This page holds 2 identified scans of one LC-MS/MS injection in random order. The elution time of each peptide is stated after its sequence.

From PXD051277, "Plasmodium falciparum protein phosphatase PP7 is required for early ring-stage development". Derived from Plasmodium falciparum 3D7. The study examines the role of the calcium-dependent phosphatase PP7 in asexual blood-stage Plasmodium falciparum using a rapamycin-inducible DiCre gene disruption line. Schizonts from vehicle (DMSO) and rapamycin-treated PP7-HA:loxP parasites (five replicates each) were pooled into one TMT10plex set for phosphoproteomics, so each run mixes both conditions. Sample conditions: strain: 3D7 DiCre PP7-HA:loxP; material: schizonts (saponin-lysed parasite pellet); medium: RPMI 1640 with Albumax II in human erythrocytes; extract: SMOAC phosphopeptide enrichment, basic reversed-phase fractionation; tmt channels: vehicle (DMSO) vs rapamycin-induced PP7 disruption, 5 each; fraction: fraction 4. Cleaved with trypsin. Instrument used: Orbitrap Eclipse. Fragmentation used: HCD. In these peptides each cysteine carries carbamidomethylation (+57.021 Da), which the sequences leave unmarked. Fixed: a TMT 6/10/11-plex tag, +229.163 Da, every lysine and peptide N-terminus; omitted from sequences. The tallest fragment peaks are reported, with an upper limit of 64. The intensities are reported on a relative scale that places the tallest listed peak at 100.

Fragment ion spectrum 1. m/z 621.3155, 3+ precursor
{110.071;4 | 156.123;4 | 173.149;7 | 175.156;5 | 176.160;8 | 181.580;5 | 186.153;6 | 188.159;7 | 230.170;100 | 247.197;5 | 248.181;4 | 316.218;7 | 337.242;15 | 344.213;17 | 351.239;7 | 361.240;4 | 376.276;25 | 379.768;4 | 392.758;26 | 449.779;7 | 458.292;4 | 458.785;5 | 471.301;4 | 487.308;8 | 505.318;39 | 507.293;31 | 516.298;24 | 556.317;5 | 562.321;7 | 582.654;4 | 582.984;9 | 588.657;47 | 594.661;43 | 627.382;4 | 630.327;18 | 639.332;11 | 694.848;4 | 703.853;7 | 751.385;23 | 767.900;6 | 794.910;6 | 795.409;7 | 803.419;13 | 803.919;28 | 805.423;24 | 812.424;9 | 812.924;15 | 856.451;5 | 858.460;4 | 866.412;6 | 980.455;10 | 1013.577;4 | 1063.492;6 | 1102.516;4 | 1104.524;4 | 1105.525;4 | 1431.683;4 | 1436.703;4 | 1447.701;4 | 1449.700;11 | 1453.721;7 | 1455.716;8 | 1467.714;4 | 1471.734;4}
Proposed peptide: NKT[+79.9663]NDMDEK 0.99
What each peak is:
{110.071;4 "unassigned" | 156.123;4 "unassigned" | 173.149;7 "unassigned" | 175.156;5 "unassigned" | 176.160;8 "unassigned" | 181.580;5 "unassigned" | 186.153;6 "unassigned" | 188.159;7 "unassigned" | 230.170;100 "whole tag" | 247.197;5 "unassigned" | 248.181;4 "unassigned" | 316.218;7 "a1" | 337.242;15 "unassigned" | 344.213;17 "b1" | 351.239;7 "b2++" | 361.240;4 "unassigned" | 376.276;25 "y1" | 379.768;4 "unassigned" | 392.758;26 "b3-H3PO4++" | 449.779;7 "b4-H3PO4++" | 458.292;4 "unassigned" | 458.785;5 "unassigned" | 471.301;4 "unassigned" | 487.308;8 "y2-H2O" | 505.318;39 "y2" | 507.293;31 "b5-H3PO4++" | 516.298;24 "unassigned" | 556.317;5 "unassigned" | 562.321;7 "unassigned" | 582.654;4 "unassigned" | 582.984;9 "unassigned" | 588.657;47 "precursor-H3PO4+++" | 594.661;43 "unassigned" | 627.382;4 "unassigned" | 630.327;18 "b7-H3PO4++" | 639.332;11 "unassigned" | 694.848;4 "b8-H3PO4++" | 703.853;7 "unassigned" | 751.385;23 "y4" | 767.900;6 "unassigned" | 794.910;6 "unassigned" | 795.409;7 "unassigned" | 803.419;13 "unassigned" | 803.919;28 "unassigned" | 805.423;24 "unassigned" | 812.424;9 "unassigned" | 812.924;15 "unassigned" | 856.451;5 "unassigned" | 858.460;4 "unassigned" | 866.412;6 "y5" | 980.455;10 "y6" | 1013.577;4 "b5-H3PO4" | 1063.492;6 "y7-H3PO4" | 1102.516;4 "unassigned" | 1104.524;4 "unassigned" | 1105.525;4 "unassigned" | 1431.683;4 "unassigned" | 1436.703;4 "unassigned" | 1447.701;4 "unassigned" | 1449.700;11 "unassigned" | 1453.721;7 "unassigned" | 1455.716;8 "unassigned" | 1467.714;4 "unassigned" | 1471.734;4 "unassigned"}
Eluted at 39.1 min

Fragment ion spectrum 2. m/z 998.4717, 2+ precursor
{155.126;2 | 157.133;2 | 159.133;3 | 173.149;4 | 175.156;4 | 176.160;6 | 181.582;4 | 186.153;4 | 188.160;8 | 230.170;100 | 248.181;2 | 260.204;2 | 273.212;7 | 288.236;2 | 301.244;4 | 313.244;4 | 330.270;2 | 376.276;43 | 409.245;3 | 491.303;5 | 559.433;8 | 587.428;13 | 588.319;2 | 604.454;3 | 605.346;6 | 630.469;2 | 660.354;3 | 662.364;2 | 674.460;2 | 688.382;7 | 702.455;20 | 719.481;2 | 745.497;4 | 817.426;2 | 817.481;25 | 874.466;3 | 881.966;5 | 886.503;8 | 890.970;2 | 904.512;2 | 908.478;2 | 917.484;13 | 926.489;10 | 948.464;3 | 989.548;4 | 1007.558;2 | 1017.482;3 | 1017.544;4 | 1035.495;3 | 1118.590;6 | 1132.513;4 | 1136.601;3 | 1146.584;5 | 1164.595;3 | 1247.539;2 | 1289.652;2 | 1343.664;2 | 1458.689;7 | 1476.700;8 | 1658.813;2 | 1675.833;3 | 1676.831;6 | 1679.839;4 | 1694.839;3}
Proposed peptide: KDDS[+79.9663]MEM[+15.9949]NDK 0.98
What each peak is:
{155.126;2 "unassigned" | 157.133;2 "unassigned" | 159.133;3 "unassigned" | 173.149;4 "unassigned" | 175.156;4 "unassigned" | 176.160;6 "unassigned" | 181.582;4 "unassigned" | 186.153;4 "unassigned" | 188.160;8 "unassigned" | 230.170;100 "whole tag" | 248.181;2 "unassigned" | 260.204;2 "unassigned" | 273.212;7 "unassigned" | 288.236;2 "unassigned" | 301.244;4 "unassigned" | 313.244;4 "unassigned" | 330.270;2 "unassigned" | 376.276;43 "y1" | 409.245;3 "unassigned" | 491.303;5 "y2" | 559.433;8 "a1" | 587.428;13 "b1" | 588.319;2 "y3-NH3" | 604.454;3 "unassigned" | 605.346;6 "y3" | 630.469;2 "unassigned" | 660.354;3 "unassigned" | 662.364;2 "unassigned" | 674.460;2 "a2" | 688.382;7 "y4-CH4SO" | 702.455;20 "b2" | 719.481;2 "unassigned" | 745.497;4 "unassigned" | 817.426;2 "y5-CH4SO" | 817.481;25 "b3" | 874.466;3 "unassigned" | 881.966;5 "unassigned" | 886.503;8 "b4-H3PO4" | 890.970;2 "unassigned" | 904.512;2 "unassigned" | 908.478;2 "unassigned" | 917.484;13 "unassigned" | 926.489;10 "unassigned" | 948.464;3 "y6-CH4SO" | 989.548;4 "unassigned" | 1007.558;2 "unassigned" | 1017.482;3 "unassigned" | 1017.544;4 "b5-H3PO4" | 1035.495;3 "unassigned" | 1118.590;6 "unassigned" | 1132.513;4 "unassigned" | 1136.601;3 "unassigned" | 1146.584;5 "b6-H3PO4" | 1164.595;3 "unassigned" | 1247.539;2 "unassigned" | 1289.652;2 "unassigned" | 1343.664;2 "unassigned" | 1458.689;7 "unassigned" | 1476.700;8 "unassigned" | 1658.813;2 "unassigned" | 1675.833;3 "unassigned" | 1676.831;6 "unassigned" | 1679.839;4 "unassigned" | 1694.839;3 "unassigned"}
Eluted at 41.6 min